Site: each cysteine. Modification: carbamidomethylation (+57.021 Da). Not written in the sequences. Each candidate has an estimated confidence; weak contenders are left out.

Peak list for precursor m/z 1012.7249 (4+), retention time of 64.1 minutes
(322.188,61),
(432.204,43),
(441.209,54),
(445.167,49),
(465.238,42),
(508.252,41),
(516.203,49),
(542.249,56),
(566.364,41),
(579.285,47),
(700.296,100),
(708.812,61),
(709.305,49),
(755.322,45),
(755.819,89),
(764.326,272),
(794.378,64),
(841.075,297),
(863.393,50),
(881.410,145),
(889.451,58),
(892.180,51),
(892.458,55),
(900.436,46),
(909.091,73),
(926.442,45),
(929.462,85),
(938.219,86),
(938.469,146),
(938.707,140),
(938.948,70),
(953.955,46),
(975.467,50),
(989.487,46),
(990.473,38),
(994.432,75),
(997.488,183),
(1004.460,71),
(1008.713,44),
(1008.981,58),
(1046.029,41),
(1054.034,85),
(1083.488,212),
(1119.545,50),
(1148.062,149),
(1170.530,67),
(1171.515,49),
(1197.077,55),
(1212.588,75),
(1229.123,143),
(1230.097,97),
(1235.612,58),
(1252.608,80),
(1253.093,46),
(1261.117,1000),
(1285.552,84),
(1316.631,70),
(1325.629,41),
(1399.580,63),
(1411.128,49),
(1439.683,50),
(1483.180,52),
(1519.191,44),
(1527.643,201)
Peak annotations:
b3	322.19
b9-H2O++	432.20
b9++	441.21
SDNQ internal	445.17
b5	508.25
b11++	542.25
b6	579.29
b14++	700.30
b15-H2O++	755.32
b15-NH3++	755.82
b15++	764.33
b8	794.38
y22+++	841.08
b9-H2O	863.39
b9	881.41
y15++	889.45
y16++	953.96
b10-H2O	994.43
y17++	997.49
y18++	1054.03
b11	1083.49
y19++	1119.55
y20++	1148.06
b12	1170.53
y21++	1212.59
y10	1235.61
y22-NH3++	1252.61
y22++	1261.12
b13	1285.55
y23-NH3++	1316.63
b14	1399.58
y25++	1439.68
y26++	1483.18
b15	1527.64
Leading candidate: ALHGEATNSMASDNQPEGMISESLDNLESM[+15.9949]MPNKVRK [0.45] or ALHGEATNSMASDNQPEGMISESLDNLESMM[+15.9949]PNKVRK [0.40]
Protein: Double-stranded RNA-specific adenosine deaminase (ADAR, P55265)
Position in protein: 679-715
Organism: Homo sapiens

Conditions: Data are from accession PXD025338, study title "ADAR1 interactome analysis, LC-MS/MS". The sample under study is from Homo sapiens. Conditions of this sample: strain: HEK-293T; material: cells. Digestion enzyme: trypsin. Run on Q Exactive, fragmented with HCD.